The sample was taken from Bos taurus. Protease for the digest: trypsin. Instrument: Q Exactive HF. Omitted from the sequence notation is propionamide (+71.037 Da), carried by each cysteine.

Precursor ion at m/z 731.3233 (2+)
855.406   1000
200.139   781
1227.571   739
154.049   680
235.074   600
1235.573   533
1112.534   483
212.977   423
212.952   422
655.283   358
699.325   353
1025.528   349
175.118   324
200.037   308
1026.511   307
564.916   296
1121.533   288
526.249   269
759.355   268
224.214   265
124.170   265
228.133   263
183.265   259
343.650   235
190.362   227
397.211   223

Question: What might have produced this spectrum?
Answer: SM(+15.99)DSGISLEESYK
Confidence: very strong
Close rivals: n/a

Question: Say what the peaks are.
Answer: 235.074 -> b2 | 397.211 -> y3 | 526.249 -> y4 | 655.283 -> y5 | 699.325 -> p-CH4SO 2+ | 855.406 -> y7 | 1025.528 -> y9 | 1112.534 -> y10 | 1227.571 -> y11

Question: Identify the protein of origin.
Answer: Caspase-3 (CASP3, Q08DY9), residues 26 to 38.